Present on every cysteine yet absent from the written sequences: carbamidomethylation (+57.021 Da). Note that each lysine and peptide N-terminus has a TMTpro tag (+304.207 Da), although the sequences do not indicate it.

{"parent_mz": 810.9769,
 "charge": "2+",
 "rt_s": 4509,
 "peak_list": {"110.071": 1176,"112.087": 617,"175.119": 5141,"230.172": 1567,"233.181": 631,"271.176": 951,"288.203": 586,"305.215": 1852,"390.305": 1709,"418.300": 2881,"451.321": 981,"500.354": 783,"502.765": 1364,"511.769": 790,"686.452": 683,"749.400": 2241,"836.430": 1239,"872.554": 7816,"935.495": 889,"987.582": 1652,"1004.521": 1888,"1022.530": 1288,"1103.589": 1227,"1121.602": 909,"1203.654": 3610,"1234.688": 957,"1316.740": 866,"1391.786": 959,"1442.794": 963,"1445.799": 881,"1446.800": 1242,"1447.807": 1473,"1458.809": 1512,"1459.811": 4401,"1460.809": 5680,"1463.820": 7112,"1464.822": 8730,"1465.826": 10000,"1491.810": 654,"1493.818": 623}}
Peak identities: 175.12 y1, 288.20 y2, 500.35 y4, 686.45 y6, 872.55 y8, 987.58 y9, 1203.65 y11, 418.30 b1, 749.40 b4, 836.43 b5, 935.50 b6, 1022.53 b7, 1121.60 b8, 1234.69 b9, 271.18 y2-NH3, 1004.52 b7-H2O, 1103.59 b8-H2O, 390.31 a1, 112.09 imm R-NH3, 305.22 cleaved tag
Top candidate: LSEDSVSVLVLR
Certainty: very strong, 99%
PTMs: only the fixed ones
Calculated mass: 1619.9419 Da
Error: -1.6 ppm
Cleavages seen: 10 of 11
From protein: Kinetochore-associated protein 1 (KNTC1, P50748)
Protein positions: 378-389
Species: Homo sapiens
Observed mass: 1619.939 Da
Residues the ladder does not order: S2-E3

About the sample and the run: Organism of origin: Homo sapiens. Digestion protease: trypsin. Dissociation method: HCD.